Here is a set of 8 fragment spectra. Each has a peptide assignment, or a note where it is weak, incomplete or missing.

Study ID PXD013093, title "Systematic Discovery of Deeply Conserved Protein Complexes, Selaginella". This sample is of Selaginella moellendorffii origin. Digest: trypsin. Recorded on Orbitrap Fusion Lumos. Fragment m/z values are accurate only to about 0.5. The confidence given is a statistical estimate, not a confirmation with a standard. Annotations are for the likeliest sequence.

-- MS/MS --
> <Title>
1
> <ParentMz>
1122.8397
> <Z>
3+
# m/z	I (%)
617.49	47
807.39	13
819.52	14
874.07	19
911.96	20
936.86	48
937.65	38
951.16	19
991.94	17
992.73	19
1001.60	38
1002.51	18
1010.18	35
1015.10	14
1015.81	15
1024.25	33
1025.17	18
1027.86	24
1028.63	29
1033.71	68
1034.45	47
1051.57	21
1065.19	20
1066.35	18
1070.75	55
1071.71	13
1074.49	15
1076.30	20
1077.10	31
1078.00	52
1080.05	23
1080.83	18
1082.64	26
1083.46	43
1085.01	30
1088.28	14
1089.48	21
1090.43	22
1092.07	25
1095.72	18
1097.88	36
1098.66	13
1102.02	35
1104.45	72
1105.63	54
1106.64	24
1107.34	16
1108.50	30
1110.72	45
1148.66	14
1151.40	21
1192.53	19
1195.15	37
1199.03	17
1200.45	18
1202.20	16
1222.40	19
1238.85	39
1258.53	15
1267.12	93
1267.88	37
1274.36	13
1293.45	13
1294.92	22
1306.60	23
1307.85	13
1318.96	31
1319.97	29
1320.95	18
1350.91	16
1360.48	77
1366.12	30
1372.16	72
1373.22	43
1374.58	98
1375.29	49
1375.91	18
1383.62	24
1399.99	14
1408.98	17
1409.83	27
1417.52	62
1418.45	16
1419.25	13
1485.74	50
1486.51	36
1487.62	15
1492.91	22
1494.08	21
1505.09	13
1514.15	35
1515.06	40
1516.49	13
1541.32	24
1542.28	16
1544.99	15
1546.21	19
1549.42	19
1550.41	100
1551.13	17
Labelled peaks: -
Sequence: not identified

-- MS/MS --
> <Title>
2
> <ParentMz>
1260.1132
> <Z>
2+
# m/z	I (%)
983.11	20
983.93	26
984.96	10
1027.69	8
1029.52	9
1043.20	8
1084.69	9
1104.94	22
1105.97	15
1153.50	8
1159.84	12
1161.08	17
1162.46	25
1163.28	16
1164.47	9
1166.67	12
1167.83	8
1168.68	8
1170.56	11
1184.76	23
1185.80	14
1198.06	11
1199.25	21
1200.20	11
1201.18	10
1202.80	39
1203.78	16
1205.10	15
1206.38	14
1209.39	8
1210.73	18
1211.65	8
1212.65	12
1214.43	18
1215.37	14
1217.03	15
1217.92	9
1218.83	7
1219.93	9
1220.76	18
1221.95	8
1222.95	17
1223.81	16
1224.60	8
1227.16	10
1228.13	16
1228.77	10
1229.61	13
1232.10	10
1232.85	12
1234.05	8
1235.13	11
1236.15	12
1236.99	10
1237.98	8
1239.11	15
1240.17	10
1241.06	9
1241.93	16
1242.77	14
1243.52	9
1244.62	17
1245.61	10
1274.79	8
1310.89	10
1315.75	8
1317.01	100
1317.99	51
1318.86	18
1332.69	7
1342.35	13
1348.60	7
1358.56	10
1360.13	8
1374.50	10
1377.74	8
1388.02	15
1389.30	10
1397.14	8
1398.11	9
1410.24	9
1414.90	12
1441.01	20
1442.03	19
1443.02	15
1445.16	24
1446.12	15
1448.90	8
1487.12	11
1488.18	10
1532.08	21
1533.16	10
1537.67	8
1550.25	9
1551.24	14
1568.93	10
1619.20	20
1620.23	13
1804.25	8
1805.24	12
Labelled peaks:
* 1104.94 = y10
* 1219.93 = y11 +D
* 1317.01 = y12 +P
* 1388.02 = y13 +A
* 1532.08 = y15 +SG
* 1804.25 = y18 +GQS
* 1202.80 = b12
* 1414.90 = b14 +PD
* 1184.76 = b12-H2O
* 1105.97 = y10 isotope
* 1203.78 = b12 isotope
* 1317.99 = y12 isotope
* 1533.16 = y15 isotope
Sequence: GYMISYGQSSGAPDPFTMSILAPK as its M+1 isotope
How sure: tentative, 60%

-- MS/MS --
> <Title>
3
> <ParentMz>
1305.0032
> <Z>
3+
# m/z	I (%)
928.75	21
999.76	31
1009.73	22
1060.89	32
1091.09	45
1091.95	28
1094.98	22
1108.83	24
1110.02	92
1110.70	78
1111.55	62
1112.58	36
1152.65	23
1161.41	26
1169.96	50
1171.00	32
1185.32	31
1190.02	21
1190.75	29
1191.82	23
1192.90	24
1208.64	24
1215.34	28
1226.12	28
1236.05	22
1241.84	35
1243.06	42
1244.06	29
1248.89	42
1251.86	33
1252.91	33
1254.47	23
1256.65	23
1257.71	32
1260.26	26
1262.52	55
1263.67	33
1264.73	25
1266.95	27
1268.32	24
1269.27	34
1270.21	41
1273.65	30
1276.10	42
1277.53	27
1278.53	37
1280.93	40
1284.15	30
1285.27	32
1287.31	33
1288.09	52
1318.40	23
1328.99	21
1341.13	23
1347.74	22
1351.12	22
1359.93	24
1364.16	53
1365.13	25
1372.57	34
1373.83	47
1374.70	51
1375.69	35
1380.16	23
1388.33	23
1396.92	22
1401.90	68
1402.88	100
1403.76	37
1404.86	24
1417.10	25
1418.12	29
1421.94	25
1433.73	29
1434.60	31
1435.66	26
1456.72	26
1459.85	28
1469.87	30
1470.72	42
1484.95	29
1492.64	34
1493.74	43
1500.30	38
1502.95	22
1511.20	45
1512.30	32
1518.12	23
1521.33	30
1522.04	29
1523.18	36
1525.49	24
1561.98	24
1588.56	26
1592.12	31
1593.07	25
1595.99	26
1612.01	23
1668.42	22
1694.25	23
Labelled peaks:
* 928.75 = y9
* 999.76 = y10 +A
* 1169.96 = y12 +GL
* 1511.20 = y16
* 1161.41 = y25++
* 1401.90 = y30++
* 1009.73 = b9
* 1287.31 = b26++
* 1372.57 = b28++ +AV
* 1110.70 = b10 or y24++
* 1171.00 = y12 isotope
* 1512.30 = y16 isotope
Sequence: TPGHPENFETPGVEVTTGPLGQGVGNAVGLALAEANLAAR as its M+1 isotope
How sure: tentative, 60%

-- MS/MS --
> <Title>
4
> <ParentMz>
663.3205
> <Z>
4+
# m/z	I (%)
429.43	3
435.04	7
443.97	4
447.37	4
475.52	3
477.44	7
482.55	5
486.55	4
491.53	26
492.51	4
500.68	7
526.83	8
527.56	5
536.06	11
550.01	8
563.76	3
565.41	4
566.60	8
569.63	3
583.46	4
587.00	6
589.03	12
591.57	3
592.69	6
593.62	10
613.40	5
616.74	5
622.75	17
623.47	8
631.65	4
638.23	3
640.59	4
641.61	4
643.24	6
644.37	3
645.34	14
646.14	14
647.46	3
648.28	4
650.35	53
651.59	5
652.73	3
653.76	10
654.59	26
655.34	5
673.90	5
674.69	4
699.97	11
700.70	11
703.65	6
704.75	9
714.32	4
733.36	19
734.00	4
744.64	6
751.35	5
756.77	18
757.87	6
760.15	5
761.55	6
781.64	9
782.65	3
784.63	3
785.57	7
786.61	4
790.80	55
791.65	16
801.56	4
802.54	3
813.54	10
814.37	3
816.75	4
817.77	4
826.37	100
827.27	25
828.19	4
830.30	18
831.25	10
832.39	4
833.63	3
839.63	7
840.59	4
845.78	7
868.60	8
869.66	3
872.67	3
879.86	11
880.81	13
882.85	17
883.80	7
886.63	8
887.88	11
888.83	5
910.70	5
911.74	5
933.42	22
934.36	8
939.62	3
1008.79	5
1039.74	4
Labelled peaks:
* 733.36 = y12++
* 790.80 = y13++ +D
* 826.37 = y14++ +A
* 882.85 = y15++ +I
* 933.42 = y16++ +T
* 646.14 = y17+++ +A
* 714.32 = b7
* 536.06 = b11++
* 593.62 = b12++ +D
* 622.75 = y10++ or y16+++
Sequence: GHGVFDTATIADGYLYELDAHLDR as its M+1 isotope
How sure: leaning, 70%

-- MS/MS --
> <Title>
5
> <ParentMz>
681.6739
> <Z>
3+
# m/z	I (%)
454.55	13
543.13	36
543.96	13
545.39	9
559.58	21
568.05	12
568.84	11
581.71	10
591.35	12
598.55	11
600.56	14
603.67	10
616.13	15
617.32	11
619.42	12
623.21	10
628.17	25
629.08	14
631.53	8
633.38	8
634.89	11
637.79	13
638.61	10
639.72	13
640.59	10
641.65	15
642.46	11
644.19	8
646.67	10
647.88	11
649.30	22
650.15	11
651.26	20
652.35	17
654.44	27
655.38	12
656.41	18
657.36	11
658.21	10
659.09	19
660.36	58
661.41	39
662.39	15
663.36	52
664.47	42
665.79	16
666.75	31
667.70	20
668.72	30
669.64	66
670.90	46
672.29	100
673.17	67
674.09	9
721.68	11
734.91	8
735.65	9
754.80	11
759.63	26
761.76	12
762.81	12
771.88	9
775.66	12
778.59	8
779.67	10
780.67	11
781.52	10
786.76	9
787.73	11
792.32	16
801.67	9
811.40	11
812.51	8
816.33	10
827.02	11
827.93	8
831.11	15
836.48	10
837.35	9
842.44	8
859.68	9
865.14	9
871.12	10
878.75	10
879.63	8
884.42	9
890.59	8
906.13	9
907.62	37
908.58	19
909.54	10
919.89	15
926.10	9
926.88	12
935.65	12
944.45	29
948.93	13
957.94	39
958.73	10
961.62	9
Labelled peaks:
* 907.62 = y8
* 957.94 = y18++
* 666.75 = b13++
* 908.58 = y8 isotope
Sequence: KFEGSM(ox)GHSGTPVLDITLH as its M+1 isotope
How sure: tentative, 50%

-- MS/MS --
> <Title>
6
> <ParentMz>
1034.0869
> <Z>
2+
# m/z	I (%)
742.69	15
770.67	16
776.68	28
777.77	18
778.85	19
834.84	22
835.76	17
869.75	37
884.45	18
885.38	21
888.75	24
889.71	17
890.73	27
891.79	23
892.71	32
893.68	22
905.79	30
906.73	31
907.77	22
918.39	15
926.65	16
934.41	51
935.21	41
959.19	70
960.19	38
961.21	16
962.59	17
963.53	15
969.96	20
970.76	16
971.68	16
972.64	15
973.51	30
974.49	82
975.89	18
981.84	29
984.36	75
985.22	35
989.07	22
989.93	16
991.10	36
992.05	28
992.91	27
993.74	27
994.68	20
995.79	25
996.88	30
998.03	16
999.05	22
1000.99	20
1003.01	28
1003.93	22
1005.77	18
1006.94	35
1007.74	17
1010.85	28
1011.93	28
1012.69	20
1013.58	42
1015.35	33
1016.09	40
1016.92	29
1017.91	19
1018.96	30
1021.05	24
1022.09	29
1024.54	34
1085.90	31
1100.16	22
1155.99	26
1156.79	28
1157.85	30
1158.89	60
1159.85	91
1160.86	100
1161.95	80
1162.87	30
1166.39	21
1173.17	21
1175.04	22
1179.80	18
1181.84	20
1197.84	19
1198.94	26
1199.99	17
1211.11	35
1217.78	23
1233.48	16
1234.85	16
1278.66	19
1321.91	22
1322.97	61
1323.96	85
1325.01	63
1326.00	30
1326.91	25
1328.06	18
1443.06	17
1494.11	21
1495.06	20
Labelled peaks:
* 869.75 = y9
* 1085.90 = y11 +TD
* 1198.94 = y12 +L
* 981.84 = b10
* 1197.84 = b12 +TD
* 1179.80 = b12-H2O
* 1024.54 = prec-H2O++
* 1199.99 = y12 isotope
Sequence: AALQAGIDKLTDAVGVTLGPR as its M+1 isotope
How sure: tentative, 60%

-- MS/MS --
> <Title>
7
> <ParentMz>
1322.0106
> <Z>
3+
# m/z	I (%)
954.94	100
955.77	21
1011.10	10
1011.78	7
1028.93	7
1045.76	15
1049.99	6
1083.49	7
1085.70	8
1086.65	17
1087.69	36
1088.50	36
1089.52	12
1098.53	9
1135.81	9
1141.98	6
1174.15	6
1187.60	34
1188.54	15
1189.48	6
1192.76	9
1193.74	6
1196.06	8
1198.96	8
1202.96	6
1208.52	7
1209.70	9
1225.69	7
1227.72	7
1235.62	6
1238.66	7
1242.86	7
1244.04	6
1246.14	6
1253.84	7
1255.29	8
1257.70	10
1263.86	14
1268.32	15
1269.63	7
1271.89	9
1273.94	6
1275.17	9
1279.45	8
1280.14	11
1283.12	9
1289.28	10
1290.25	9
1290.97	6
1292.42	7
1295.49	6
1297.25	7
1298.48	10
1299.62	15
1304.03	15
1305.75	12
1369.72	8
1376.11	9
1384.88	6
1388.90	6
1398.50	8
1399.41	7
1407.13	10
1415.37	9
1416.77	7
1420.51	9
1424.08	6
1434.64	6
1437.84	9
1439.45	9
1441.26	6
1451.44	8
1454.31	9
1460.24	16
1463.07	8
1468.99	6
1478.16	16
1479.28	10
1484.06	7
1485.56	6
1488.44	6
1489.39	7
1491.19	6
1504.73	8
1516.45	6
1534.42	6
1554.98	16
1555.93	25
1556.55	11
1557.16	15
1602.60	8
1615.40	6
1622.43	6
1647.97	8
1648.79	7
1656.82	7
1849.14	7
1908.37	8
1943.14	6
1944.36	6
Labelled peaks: -
Sequence: unknown

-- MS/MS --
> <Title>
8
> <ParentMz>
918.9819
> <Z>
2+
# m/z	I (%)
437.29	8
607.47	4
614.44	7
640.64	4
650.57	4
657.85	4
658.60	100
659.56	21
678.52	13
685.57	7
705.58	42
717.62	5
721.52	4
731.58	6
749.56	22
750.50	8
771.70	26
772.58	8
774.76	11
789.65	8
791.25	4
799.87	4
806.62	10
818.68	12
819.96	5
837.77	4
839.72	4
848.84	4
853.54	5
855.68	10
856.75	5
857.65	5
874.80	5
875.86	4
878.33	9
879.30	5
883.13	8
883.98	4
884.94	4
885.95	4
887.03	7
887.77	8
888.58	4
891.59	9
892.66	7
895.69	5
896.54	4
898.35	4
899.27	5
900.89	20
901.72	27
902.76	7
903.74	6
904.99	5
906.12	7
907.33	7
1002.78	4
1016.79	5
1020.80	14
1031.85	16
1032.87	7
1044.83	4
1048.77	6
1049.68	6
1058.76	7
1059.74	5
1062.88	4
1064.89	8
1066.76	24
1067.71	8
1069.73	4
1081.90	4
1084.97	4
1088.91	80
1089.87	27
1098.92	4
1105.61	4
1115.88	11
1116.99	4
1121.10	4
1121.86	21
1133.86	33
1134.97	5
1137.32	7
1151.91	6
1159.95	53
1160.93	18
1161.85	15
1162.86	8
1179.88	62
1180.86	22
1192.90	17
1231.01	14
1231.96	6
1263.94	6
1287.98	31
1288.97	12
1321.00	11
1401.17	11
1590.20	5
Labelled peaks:
* 658.60 = y6
* 771.70 = y7 +I
* 1031.85 = y9 +IF
* 1088.91 = y10 +G
* 1159.95 = y11 +A
* 1231.01 = y12 +A
* 1287.98 = y13 +G
* 1401.17 = y14 +L
* 774.76 = y15++ +M(ox)
* 437.29 = b3 +W(diox)AM(ox)
* 607.47 = b5 +LG
* 678.52 = b6 +A
* 749.56 = b7 +A
* 806.62 = b8 +G
* 1066.76 = b10 +IF
* 1179.88 = b11 +I
* 640.64 = y6-H2O
* 731.58 = b7-H2O
* 1048.77 = b10-H2O
* 650.57 = a6
* 721.52 = a7
* 901.72 = y8-NH3 or b9-H2O
* 659.56 = y6 isotope
* 750.50 = b7 isotope
* 772.58 = y7 isotope
* 1032.87 = y9 isotope
* 1067.71 = b10 isotope
* 1089.87 = y10 isotope
* 1160.93 = y11 isotope
* 1180.86 = b11 isotope
* 1231.96 = y12 isotope
* 1288.97 = y13 isotope
Sequence: W(diox)AM(ox)LGAAGIFIPEALTK
How sure: fairly confident, 85%